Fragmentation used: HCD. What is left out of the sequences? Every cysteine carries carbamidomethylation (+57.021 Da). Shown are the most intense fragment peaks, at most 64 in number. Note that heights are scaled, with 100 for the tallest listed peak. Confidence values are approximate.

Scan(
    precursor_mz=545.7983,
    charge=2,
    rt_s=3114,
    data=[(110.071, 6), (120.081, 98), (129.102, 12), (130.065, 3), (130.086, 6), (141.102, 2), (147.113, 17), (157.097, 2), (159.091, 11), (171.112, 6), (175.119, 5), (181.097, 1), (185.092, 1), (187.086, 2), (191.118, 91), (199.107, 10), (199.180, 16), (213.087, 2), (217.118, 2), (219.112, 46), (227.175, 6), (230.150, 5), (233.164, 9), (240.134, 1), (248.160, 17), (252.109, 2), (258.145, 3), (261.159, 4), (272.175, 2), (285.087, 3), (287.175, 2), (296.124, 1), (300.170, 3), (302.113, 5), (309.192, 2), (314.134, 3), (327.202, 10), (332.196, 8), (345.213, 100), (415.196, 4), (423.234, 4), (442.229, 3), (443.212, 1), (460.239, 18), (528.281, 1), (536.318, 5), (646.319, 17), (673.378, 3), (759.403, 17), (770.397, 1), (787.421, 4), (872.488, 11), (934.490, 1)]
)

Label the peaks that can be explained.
{"147.113": "y1", "248.160": "y2", "345.213": "y3", "460.239": "y4", "646.319": "y5", "759.403": "y6", "872.488": "y7", "219.112": "b2", "332.196": "b3", "129.102": "y1-H2O", "130.086": "y1-NH3", "230.150": "y2-H2O", "327.202": "y3-H2O", "442.229": "y4-H2O", "443.212": "y4-NH3", "191.118": "a2", "171.112": "int. PT-CO", "181.097": "int. PT-H2O", "185.092": "int. DP-CO", "199.107": "int. PT", "199.180": "int. LL-CO", "213.087": "int. DP", "227.175": "int. LL", "233.164": "int. FL-CO", "261.159": "int. FL", "272.175": "int. LW-CO", "296.124": "int. DPT-H2O", "300.170": "int. LW", "302.113": "int. WD", "314.134": "int. DPT", "415.196": "int. LWD", "528.281": "int. LLWD", "120.081": "F immonium", "159.091": "W immonium"}

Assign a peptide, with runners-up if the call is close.
AFLLWDPTK
Confidence in the match: high
Also possible: n/a

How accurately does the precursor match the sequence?
By calculation the m/z is 545.8002, which means an error of -3.5 ppm.